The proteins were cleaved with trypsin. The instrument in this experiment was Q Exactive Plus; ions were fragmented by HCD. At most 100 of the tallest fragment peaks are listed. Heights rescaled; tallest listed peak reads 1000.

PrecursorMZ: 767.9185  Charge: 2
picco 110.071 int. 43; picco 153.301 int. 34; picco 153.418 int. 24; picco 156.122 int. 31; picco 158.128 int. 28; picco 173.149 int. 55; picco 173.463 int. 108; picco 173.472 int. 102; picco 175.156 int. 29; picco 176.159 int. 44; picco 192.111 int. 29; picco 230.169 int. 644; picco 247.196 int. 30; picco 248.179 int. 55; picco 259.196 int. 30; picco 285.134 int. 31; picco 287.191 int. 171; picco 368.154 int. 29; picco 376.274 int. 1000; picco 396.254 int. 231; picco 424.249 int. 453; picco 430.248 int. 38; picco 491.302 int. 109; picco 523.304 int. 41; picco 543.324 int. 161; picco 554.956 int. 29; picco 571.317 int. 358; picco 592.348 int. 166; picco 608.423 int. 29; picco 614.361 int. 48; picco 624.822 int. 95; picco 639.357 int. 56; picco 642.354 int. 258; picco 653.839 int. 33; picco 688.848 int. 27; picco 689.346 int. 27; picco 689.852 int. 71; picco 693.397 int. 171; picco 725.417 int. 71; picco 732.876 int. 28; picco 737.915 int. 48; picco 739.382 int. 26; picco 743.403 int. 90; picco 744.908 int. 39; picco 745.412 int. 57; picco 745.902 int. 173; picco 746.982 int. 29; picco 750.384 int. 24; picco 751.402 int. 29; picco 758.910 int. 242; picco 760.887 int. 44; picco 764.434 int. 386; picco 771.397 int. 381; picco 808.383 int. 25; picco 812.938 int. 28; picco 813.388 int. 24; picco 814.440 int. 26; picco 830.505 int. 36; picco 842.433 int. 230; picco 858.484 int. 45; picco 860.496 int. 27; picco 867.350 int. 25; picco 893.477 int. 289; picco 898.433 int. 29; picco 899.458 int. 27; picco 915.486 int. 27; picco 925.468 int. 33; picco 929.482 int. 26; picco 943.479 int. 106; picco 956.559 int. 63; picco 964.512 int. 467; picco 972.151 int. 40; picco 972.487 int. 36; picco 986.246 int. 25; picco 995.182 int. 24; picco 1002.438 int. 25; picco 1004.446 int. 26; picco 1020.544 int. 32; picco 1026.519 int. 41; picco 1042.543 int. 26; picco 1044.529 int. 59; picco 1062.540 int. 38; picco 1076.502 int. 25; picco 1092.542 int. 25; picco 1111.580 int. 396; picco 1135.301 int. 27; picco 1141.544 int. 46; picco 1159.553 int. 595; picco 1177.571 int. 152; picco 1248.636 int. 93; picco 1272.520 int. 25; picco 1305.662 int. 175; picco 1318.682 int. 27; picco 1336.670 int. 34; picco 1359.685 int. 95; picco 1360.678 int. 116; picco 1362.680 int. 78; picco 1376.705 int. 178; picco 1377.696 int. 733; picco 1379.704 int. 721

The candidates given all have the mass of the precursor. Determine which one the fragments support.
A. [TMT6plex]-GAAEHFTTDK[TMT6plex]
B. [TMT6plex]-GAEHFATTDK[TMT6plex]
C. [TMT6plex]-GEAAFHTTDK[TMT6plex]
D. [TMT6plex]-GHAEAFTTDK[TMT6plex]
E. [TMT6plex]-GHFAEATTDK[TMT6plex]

Result: E, [TMT6plex]-GHFAEATTDK[TMT6plex]. Series b and y, matched ions: 11 for A, 13 for B, 11 for C, 13 for D and 19 for E.

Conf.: 99%
Identified fragments:
ion	m/z
y1	376.274
y2	491.302
y3	592.348
y4	693.397
y5	764.434
y6	893.477
y7	964.512
y8	1111.580
y9	1248.636
y9^2+	624.822
b1	287.191
b2	424.249
b3	571.317
b4	642.354
b5	771.397
b6	842.433
b7	943.479
b8	1044.529
b9	1159.553
b7-H2O	925.468
b8-H2O	1026.519
b9-H2O	1141.544
a1	259.196
a2	396.254
a3	543.324
a4	614.361
a5	743.403
a6	814.440
a7	915.486
parent-H2O^2+	758.910
int HF	285.134
Imm-H	110.071
whole tag	230.169